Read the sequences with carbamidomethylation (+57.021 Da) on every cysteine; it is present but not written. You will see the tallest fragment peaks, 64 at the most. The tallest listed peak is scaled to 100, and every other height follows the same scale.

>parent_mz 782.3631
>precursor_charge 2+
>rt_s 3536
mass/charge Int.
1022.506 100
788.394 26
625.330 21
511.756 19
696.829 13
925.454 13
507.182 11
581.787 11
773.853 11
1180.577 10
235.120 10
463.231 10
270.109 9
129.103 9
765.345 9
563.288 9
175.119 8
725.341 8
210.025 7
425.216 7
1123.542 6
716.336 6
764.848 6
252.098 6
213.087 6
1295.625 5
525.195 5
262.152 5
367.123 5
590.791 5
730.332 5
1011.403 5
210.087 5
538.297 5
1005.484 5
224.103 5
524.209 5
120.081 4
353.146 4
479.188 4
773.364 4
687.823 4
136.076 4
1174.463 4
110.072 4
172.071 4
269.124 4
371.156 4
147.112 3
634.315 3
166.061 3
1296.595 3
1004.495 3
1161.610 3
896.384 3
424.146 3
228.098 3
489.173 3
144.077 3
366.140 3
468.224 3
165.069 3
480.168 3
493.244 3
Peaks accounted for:
y_1+ +R	175.119
y_2+ +S	262.152
y_3+ +Y	425.216
y_4+ +L	538.297
y_5+ +S	625.330
y_6+ +Y	788.394
y_7+ +H	925.454
y_7++	463.231
y_8+ +P	1022.506
y_8++	511.756
y_9+ +T	1123.542
y_10+ +G	1180.577
y_10++	590.791
y_12++ +PD	696.829
y_13++ +G	725.341
b_2+ +NG	172.071
b_3+ +P	269.124
y_8-H2O+	1004.495
y_8-NH3+	1005.484
y_10-H2O++	581.787
y_12-H2O++	687.823
y_13-H2O++	716.336
b_3-NH3+	252.098
b_4-H2O+	366.140
b_4-NH3+	367.123
b_5-NH3+	424.146
b_6-H2O+	524.209
b_6-NH3+	525.195
a_2+	144.077
prec-H2O++	773.364
prec-NH3++	773.853
int. PD	213.087
int. PH	235.120
int. GPD	270.109
int. PDGT	371.156
immonium H	110.072
immonium Y	136.076
ID: NGPDGTPHYSLYSR [0.99]
Calculated mass: 1562.7114 Da
Explained intensity: 74%
Backbone bonds with an ion: 13 of 13
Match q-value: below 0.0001
Observed mass: 1562.712 Da

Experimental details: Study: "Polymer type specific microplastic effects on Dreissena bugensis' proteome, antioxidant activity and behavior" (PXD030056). The sample derives from Dreissena rostriformis bugensis. Sample details: material: digestive gland. Proteins were digested with trypsin. Run on Q Exactive HF-X.